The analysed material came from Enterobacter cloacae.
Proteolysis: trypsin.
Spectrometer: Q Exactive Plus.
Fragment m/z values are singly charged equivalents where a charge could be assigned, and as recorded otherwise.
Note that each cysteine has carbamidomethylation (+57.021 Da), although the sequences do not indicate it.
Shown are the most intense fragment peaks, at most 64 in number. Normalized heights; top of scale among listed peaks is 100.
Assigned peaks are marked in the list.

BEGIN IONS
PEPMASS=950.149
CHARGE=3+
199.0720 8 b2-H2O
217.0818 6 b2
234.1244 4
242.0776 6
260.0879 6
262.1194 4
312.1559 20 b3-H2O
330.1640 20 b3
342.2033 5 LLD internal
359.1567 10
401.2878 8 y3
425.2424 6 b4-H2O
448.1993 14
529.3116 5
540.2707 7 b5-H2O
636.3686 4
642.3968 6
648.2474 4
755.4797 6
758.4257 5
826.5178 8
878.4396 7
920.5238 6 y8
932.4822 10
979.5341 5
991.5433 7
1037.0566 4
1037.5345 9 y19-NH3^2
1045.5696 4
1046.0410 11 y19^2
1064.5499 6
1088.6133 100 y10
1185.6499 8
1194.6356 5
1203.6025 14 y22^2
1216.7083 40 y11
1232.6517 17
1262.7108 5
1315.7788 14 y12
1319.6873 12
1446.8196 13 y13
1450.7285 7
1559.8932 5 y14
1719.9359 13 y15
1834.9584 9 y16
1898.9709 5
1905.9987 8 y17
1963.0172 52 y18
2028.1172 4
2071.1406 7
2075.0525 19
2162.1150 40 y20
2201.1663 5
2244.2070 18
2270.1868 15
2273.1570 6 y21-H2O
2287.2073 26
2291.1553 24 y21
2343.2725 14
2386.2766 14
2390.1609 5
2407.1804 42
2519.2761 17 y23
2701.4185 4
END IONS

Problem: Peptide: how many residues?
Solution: 26 residues.

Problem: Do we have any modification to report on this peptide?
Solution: Negative.

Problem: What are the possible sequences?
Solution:
#1 ESLLDEAQGADCLMVKPAGAYLDILR [99%]

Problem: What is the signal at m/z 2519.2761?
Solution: Peak at m/z 2519.2761, assigned y23: the last 23 residues (LDEAQGADCLMVKPAGAYLDILR), charge 1+.

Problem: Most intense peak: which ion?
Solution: Peak at m/z 1088.6133, assigned y10: the last 10 residues (PAGAYLDILR), charge 1+.